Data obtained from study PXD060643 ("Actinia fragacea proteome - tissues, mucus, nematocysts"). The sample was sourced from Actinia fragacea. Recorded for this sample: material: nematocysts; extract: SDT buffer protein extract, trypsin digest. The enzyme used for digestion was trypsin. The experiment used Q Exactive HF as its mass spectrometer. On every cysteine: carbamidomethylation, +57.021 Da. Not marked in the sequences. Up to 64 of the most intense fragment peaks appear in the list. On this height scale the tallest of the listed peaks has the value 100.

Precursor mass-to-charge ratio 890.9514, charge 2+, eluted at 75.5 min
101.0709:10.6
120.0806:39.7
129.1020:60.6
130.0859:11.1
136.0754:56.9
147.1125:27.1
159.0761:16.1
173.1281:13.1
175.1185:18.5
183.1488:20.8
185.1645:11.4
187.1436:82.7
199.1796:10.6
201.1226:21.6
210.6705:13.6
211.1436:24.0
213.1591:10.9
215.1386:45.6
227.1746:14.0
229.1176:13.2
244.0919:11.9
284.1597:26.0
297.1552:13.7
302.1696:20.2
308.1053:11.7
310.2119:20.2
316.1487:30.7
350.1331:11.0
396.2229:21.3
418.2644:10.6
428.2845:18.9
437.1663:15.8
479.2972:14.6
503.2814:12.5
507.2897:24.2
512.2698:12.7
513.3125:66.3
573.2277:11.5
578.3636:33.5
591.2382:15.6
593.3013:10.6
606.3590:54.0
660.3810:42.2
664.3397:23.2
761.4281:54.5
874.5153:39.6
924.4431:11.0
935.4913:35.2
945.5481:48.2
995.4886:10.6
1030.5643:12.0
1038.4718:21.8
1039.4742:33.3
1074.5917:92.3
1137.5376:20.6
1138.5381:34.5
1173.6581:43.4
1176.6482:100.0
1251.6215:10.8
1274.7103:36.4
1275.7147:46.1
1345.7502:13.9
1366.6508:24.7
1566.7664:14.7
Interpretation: TLSLDIVDQ(deam)YENLEK (90%); or TLSLDIVDQYEN(deam)LEK (5%)
Positional isomers that this scan does not fully resolve.
Modifications: deamidation on Q9; Elemental formula: C78H125N17O30; Theoretical neutral mass: 1779.8778 Da; Precursor error: +5.8 ppm; Share of listed intensity explained: 28%; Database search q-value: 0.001; Protein match: Alanine--glyoxylate aminotransferase (LOC116301113, A0A6P8IH56); Observed mass: 1779.888 Da; Residues the ladder does not order: T1-L2, Q9-E11, N12-E14
Fragment assignments, assuming the first: 129.10 is y1-H2O, 130.09 is y1-NH3, 136.08 is immonium Y, 147.11 is y1, 187.14 is a2, 215.14 is b2, 284.16 is b3-H2O, 302.17 is b3, 503.28 is y4, 512.27 is b5-H2O, 924.44 is y7, 1039.47 is y8, 1138.54 is y9, 1251.62 is y10, 1366.65 is y11, 1566.77 is y13